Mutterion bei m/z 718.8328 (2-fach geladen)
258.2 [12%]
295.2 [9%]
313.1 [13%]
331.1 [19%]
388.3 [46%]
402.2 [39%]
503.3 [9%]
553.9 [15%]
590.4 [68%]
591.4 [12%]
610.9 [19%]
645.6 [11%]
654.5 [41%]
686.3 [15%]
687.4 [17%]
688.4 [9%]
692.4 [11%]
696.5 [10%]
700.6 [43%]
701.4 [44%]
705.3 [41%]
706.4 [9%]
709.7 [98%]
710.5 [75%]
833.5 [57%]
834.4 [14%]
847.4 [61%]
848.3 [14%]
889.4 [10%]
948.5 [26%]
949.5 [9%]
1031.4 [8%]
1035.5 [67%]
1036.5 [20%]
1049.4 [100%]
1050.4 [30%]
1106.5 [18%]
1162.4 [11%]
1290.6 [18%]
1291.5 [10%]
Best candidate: [Acetyl]-SSNASDKDSDLQK
Probability correct: 0.90
Not ruled out: none
Mods: acetylation on the N-terminus
Molecular formula: C56H93N17O27
Mass error: +5.8 ppm
Bonds covered: 12 of 12
Residues the ladder does not order: none
Peak identities: y3+ at 388.3, y4+ at 503.3, y5+ at 590.4, y6+ at 705.3, y7+ at 833.5, y8+ at 948.5, y9+ at 1035.5, y10+ at 1106.5, y10++ at 553.9, y11++ at 610.9, y12++ at 654.5, b3+ at 331.1, b4+ at 402.2, b8+ at 847.4, b10+ at 1049.4, b11+ at 1162.4, b12+ at 1290.6, y2-NH3+ at 258.2, y6-H2O+ at 687.4, b3-H2O+ at 313.1, b10-H2O+ at 1031.4, precursor-H2O++ at 709.7, y5+ isotope at 591.4, y6-H2O+ isotope at 688.4, y6+ isotope at 706.4, y7+ isotope at 834.4, b8+ isotope at 848.3, y8+ isotope at 949.5, y9+ isotope at 1036.5, b10+ isotope at 1050.4, b12+ isotope at 1291.5

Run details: Recorded for this sample: run type: standard; material: synthetic tryptic peptide pool. Spectra were acquired by CID fragmentation; the instrument was Orbitrap Fusion ETD. Fragment tolerance: 0.5 m/z. These are synthetic peptides, not a digest.